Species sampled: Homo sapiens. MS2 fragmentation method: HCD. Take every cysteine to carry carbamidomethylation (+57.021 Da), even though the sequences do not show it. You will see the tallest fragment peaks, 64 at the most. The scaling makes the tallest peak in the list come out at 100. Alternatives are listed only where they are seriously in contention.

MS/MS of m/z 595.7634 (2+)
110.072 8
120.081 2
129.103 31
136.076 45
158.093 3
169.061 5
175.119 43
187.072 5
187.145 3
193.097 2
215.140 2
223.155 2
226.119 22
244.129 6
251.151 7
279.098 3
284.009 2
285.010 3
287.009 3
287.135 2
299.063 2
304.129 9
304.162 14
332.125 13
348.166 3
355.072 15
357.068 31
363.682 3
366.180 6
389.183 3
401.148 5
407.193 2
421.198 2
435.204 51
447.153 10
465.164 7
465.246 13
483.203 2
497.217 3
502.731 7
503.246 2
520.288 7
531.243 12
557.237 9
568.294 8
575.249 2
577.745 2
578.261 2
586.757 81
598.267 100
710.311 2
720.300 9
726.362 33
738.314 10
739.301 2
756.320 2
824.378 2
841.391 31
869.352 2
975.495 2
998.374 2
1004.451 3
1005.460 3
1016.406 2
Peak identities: imm(Y) at 136.076; y1-17 at 158.093; b2-18 at 169.061; y1 at 175.119; b2 at 187.072; internal DK at 244.129; internal YD at 279.098; y2-17 at 287.135; y2 at 304.162; b3-18 at 332.125; y5^2 at 363.682; internal YDK at 407.193; y6^2 at 421.198; y3 at 435.204; b4-18 at 447.153; b4 at 465.164; y7^2 at 502.731; y8^2 at 531.243; b5-18 at 575.249; p-18^2 at 586.757; y4 at 598.267; y5 at 726.362; b6-18 at 738.314; b6-17 at 739.301; b6 at 756.320; y6 at 841.391; b7-18 at 869.352; y7 at 1004.451; y7 isotope at 1005.460; b8 at 1016.406
Interpretation: EGYDKYMER
Probability: 99%
Calculated mass: 1189.5074 Da
Error: +4.1 ppm
Share of listed intensity explained: 69%
From protein: Leucine-rich repeat-containing protein 57 (LRRC57, Q8N9N7)
Position in protein: 222-230
Precursor neutral mass: 1189.512 Da
Residues whose order the peaks leave open: none